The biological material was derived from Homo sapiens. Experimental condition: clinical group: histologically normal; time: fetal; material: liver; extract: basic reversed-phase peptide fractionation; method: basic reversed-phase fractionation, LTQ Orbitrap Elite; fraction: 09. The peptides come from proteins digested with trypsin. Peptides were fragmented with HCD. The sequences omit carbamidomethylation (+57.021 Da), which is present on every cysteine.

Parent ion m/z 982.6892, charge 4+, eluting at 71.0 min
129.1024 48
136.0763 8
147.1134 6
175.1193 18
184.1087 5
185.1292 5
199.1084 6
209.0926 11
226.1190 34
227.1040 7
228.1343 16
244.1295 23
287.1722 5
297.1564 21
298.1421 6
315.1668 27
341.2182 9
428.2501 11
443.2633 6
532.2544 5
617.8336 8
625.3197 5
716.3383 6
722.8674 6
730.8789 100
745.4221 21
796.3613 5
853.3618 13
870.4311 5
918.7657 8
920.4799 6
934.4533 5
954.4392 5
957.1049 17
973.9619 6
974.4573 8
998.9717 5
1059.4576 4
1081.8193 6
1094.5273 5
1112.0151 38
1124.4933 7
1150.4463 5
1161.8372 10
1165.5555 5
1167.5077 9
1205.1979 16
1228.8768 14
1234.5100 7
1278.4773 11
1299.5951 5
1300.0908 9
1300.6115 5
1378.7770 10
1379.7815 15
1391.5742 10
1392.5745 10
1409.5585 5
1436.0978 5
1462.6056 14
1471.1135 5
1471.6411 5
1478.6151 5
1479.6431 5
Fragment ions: 175.1193 -> y1 +R; 745.4221 -> y6; 617.8336 -> y10++; 730.8789 -> y12++ +PE; 934.4533 -> y15++ +EYD; 998.9717 -> y16++ +E; 1112.0151 -> y18++ +PE; 1299.5951 -> y21++ +PYD; 918.7657 -> y22+++ +R; 957.1049 -> y23+++ +D; 1124.4933 -> y27+++; 1167.5077 -> y28+++ +E; 1205.1979 -> y29+++ +L; 1228.8768 -> y30+++ +A; 244.1295 -> b2 +DK; 315.1668 -> b3 +A; 428.2501 -> b4 +L; 1059.4576 -> b9; 853.3618 -> b14++; 1234.5100 -> b20++; 226.1190 -> b2-H2O; 227.1040 -> b2-NH3; 297.1564 -> b3-H2O; 298.1421 -> b3-NH3; 287.1722 -> a3; 185.1292 -> internal-AL; 341.2182 -> internal-QLV; 532.2544 -> internal-DRPY; 716.3383 -> internal-PERAFD; 136.0763 -> immonium Y; 1300.0908 -> y21++ isotope
Match: DKALEEEEDDRPYDPEEEYDPERAFDTQLVER
Probability correct: 0.90
Mods: none | Mass error: +0.9 ppm | Matched intensity: 63% | Cleavages seen: 14 of 31 | From protein: Death-inducer obliterator 1 (DIDO1, Q9BTC0) | Position in protein: 1373-1404 | Protein's organism: Homo sapiens